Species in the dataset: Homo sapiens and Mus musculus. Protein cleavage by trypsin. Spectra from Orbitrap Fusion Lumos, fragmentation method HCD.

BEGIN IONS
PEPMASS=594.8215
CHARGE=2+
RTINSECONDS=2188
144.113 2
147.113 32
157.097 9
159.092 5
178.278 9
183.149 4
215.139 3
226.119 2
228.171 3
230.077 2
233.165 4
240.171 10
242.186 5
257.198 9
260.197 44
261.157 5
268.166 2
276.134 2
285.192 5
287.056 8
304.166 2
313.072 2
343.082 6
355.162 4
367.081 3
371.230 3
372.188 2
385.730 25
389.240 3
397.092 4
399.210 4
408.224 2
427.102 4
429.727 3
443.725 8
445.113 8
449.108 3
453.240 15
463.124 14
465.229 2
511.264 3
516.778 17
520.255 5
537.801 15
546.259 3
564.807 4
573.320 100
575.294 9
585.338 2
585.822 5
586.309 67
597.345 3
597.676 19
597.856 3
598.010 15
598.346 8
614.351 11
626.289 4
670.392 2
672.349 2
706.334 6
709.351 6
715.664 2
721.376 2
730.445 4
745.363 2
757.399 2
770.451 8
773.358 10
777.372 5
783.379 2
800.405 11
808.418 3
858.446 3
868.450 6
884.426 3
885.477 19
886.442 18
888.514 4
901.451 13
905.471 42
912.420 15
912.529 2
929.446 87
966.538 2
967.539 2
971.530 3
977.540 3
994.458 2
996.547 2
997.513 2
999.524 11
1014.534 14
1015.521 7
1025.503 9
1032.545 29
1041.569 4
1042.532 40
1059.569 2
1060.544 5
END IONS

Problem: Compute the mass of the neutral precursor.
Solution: A neutral mass of 1187.628 Da follows from (m/z − 1.00728) × 2.

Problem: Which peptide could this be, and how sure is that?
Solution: (carb)-LFDRPQELK
Match confidence: 85%

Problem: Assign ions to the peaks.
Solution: 147.113 (y1); 157.097 (b1); 226.119 (int. PQ); 242.186 (y2-H2O); 260.197 (y2); 304.166 (b2); 355.162 (int. PQE); 371.230 (y3-H2O); 385.730 (y6++); 389.240 (y3); 465.229 (b7++); 511.264 (int. RPQE); 516.778 (y8++); 575.294 (b4); 585.822 (precursor-H2O++); 586.309 (precursor-NH3++); 614.351 (y5); 672.349 (b5); 770.451 (y6); 783.379 (b6-NH3); 800.405 (b6); 868.450 (y7-NH3); 885.477 (y7); 901.451 (a7); 912.420 (b7-NH3); 929.446 (b7); 1014.534 (y8-H2O); 1015.521 (y8-NH3); 1025.503 (b8-NH3); 1032.545 (y8); 1042.532 (b8)

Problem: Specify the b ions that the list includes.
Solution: b1, b2, b4, b5, b6, b7 and b8.

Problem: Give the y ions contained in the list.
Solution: y1, y2, y3, y5, y6, y7 and y8.

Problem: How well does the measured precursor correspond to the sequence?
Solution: A theoretical m/z of 594.8222 puts the error at -1.2 ppm.